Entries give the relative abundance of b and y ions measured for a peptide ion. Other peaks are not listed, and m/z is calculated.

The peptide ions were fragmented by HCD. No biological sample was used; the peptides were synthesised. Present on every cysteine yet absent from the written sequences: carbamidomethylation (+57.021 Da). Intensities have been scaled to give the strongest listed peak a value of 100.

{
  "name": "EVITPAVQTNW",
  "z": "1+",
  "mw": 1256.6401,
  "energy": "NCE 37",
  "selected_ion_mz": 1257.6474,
  "MZ": [205.097, 229.118, 319.140, 342.202, 420.188, 443.250, 540.303, 548.246, 710.408, 815.405, 1053.557, 1128.605],
  "h": [16, 100, 20, 31, 7, 29, 5, 3, 3, 5, 3, 3],
  "annotation": ["y1", "b2", "y2", "b3", "y3", "b4", "b5", "y4", "b7", "y7", "b10", "y10"]
}

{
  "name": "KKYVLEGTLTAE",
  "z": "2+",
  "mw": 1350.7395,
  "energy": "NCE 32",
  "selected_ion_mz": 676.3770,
  "MZ": [148.060, 219.098, 320.145, 519.329, 567.332, 602.850, 632.413, 761.456, 919.525, 1032.609, 1133.656],
  "h": [100, 91, 24, 22, 29, 30, 26, 49, 50, 71, 43],
  "annotation": ["y1", "y2", "y3", "b4", "b10++", "b11++", "b5", "b6", "b8", "b9", "b10"]
}

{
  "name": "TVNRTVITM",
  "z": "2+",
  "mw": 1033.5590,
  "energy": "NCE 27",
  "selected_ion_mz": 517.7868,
  "MZ": [150.058, 201.123, 251.106, 336.195, 364.190, 392.737, 443.261, 471.267, 572.315, 671.383, 784.468, 834.450, 885.515],
  "h": [43, 10, 68, 6, 4, 3, 13, 3, 5, 43, 100, 27, 30],
  "annotation": ["y1", "b2", "y2", "b6++", "y3", "b7++", "b8++", "b4", "b5", "b6", "b7", "y7", "b8"]
}

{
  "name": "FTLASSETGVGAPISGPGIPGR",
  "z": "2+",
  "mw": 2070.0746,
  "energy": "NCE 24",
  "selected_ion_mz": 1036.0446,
  "MZ": [175.119, 232.140, 249.123, 329.193, 362.207, 433.245, 442.277, 520.277, 596.352, 607.309, 653.373, 736.351, 740.405, 776.410, 819.926, 837.399, 855.444, 894.420, 911.987, 950.542, 993.489, 1021.579, 1050.510, 1078.600, 1121.547, 1177.669, 1234.690, 1331.684, 1335.738, 1418.716, 1464.781, 1475.738, 1551.812, 1638.845, 1709.882, 1742.896],
  "h": [2, 2, 2, 100, 3, 6, 2, 3, 10, 2, 14, 4, 20, 1, 1, 5, 2, 5, 2, 69, 13, 14, 5, 66, 17, 11, 21, 3, 18, 3, 5, 2, 8, 9, 2, 10],
  "annotation": ["y1", "y2", "b2", "y3", "b3", "b4", "y4", "b5", "y6", "b6", "y7", "b7", "y8", "y17++", "y18++", "b8", "y19++", "b9", "y20++", "y10", "b10", "y11", "b11", "y12", "b12", "y13", "y14", "b14", "y15", "b15", "y16", "b16", "y17", "y18", "y19", "b19"]
}

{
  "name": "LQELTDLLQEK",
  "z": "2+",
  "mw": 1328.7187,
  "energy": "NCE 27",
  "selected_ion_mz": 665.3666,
  "MZ": [147.113, 242.150, 276.155, 371.193, 404.214, 423.732, 480.274, 484.277, 517.298, 544.795, 585.324, 608.825, 630.382, 700.351, 745.409, 813.435, 846.457, 926.519, 959.541, 1054.578, 1088.583, 1183.620, 1216.642],
  "h": [3, 70, 5, 33, 11, 1, 1, 6, 10, 1, 2, 6, 11, 3, 17, 3, 43, 1, 34, 1, 100, 1, 2],
  "annotation": ["y1", "b2", "y2", "b3", "y3", "y7++", "y8++", "b4", "y4", "y9++", "b5", "y10++", "y5", "b6", "y6", "b7", "y7", "b8", "y8", "b9", "y9", "b10", "y10"]
}

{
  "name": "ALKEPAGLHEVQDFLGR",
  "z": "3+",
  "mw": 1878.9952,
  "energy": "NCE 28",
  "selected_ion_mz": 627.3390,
  "MZ": [175.119, 185.128, 232.140, 313.223, 345.224, 442.266, 459.264, 492.293, 523.785, 550.778, 573.319, 607.320, 635.831, 637.349, 671.349, 694.862, 719.875, 735.378, 768.396, 780.461, 784.397, 834.447, 848.444, 853.449, 904.986, 963.489, 1100.548, 1270.654],
  "h": [4, 6, 2, 5, 1, 15, 4, 9, 8, 11, 4, 8, 5, 2, 5, 4, 100, 12, 2, 4, 23, 14, 32, 1, 1, 12, 6, 1],
  "annotation": ["y1", "b2", "y2", "b3", "y3", "b4", "b9++", "y4", "b10++", "y9++", "b11++", "y5", "y11++", "b12++", "y12++", "b13++", "y13++", "y6", "b14++", "b8", "y14++", "y7", "y15++", "b16++", "y16++", "y8", "y9", "y11"]
}

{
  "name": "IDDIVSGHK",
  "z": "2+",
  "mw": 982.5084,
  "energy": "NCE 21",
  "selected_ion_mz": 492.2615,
  "MZ": [147.113, 229.118, 284.172, 320.692, 341.193, 344.145, 378.206, 428.225, 435.719, 457.229, 527.294, 556.298, 640.378, 643.330, 755.405, 837.410, 870.432],
  "h": [8, 68, 3, 1, 9, 53, 52, 43, 34, 22, 84, 9, 24, 3, 100, 8, 78],
  "annotation": ["y1", "b2", "y2", "y6++", "y3", "b3", "y7++", "y4", "y8++", "b4", "y5", "b5", "y6", "b6", "y7", "b8", "y8"]
}

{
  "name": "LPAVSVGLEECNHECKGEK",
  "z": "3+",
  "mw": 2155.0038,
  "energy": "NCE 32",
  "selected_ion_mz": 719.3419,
  "MZ": [147.113, 211.144, 282.181, 333.177, 381.250, 461.272, 621.302, 645.764, 710.285, 750.345, 766.827, 795.338, 844.872, 888.388, 937.922, 973.441, 1021.967, 1161.478, 1290.520, 1419.563, 1532.647],
  "h": [16, 30, 22, 31, 11, 8, 16, 11, 19, 17, 14, 92, 33, 100, 45, 54, 26, 15, 17, 11, 7],
  "annotation": ["y1", "b2", "b3", "y3", "b4", "y4", "y5", "y10++", "y11++", "y6", "y12++", "y13++", "y14++", "y15++", "y16++", "y17++", "y18++", "y9", "y10", "y11", "y12"]
}

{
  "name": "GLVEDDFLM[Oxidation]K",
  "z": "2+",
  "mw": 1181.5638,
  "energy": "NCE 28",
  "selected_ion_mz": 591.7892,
  "MZ": [147.113, 171.113, 270.181, 294.148, 399.224, 407.232, 457.202, 506.736, 514.251, 554.301, 629.278, 669.328, 776.346, 784.355, 889.430, 913.397, 1012.466, 1036.466],
  "h": [6, 43, 22, 13, 3, 7, 1, 29, 1, 8, 1, 14, 1, 56, 1, 100, 50, 1],
  "annotation": ["y1", "b2", "b3", "y2", "b4", "y3", "y7++", "y8++", "b5", "y4", "b6", "y5", "b7", "y6", "b8", "y7", "y8", "b9"]
}

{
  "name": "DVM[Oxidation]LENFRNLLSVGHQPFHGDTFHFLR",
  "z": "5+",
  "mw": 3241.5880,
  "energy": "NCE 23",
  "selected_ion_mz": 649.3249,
  "MZ": [175.119, 215.103, 362.138, 410.727, 435.271, 458.563, 475.222, 496.751, 546.936, 565.281, 565.943, 568.264, 572.330, 598.966, 623.981, 624.806, 627.976, 665.671, 681.348, 687.341, 703.366, 741.380, 774.398, 848.411, 923.465, 941.461],
  "h": [5, 100, 84, 8, 6, 4, 13, 6, 8, 5, 12, 8, 4, 14, 6, 27, 87, 50, 9, 35, 12, 12, 8, 9, 7, 11],
  "annotation": ["y1", "b2", "b3", "y6++", "y3", "y11+++", "b4", "y8++", "y13+++", "y9++", "y14+++", "b9++", "y4", "y15+++", "b16+++", "b10++", "y16+++", "y17+++", "b11++", "y11++", "y18+++", "y19+++", "b13++", "y14++", "y23+++", "y16++"]
}

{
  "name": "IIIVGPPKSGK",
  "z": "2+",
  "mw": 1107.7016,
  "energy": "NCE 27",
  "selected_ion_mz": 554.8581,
  "MZ": [147.113, 204.134, 227.175, 340.259, 385.232, 439.328, 441.774, 498.316, 613.367, 670.388, 769.457, 882.541],
  "h": [34, 4, 80, 47, 5, 6, 54, 9, 48, 100, 73, 74],
  "annotation": ["y1", "y2", "b2", "b3", "y8++", "b4", "y9++", "y10++", "y6", "y7", "y8", "y9"]
}

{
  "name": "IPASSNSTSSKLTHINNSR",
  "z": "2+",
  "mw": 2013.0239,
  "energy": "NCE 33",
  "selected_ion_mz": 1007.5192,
  "MZ": [175.119, 211.144, 262.151, 282.181, 490.237, 603.321, 722.879, 740.380, 823.416, 841.427, 866.932, 902.451, 950.977, 954.512, 1060.527, 1169.639, 1173.611, 1256.671, 1444.750],
  "h": [4, 4, 4, 3, 25, 11, 4, 33, 4, 33, 17, 11, 100, 24, 12, 11, 8, 16, 4],
  "annotation": ["y1", "b2", "y2", "b3", "y4", "y5", "y13++", "y6", "y15++", "y7", "y16++", "y17++", "y18++", "y8", "b11", "y10", "b12", "y11", "y13"]
}

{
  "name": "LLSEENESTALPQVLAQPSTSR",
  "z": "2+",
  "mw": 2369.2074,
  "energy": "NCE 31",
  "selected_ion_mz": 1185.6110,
  "MZ": [175.119, 227.175, 262.151, 314.207, 363.199, 443.250, 450.231, 547.283, 572.293, 592.325, 675.342, 686.336, 746.379, 815.378, 859.463, 902.410, 958.532, 1003.458, 1074.495, 1086.590, 1183.643, 1187.579, 1296.727, 1367.764, 1468.812, 1511.759, 1555.844, 1684.886, 1798.929, 1927.972],
  "h": [3, 4, 2, 2, 2, 2, 2, 64, 3, 1, 16, 2, 18, 6, 19, 2, 6, 1, 5, 2, 100, 3, 17, 11, 7, 1, 9, 2, 2, 1],
  "annotation": ["y1", "b2", "y2", "b3", "y3", "b4", "y4", "y5", "b5", "y11++", "y6", "b6", "y7", "b7", "y8", "b8", "y9", "b9", "b10", "y10", "y11", "b11", "y12", "y13", "y14", "b14", "y15", "y16", "y17", "y18"]
}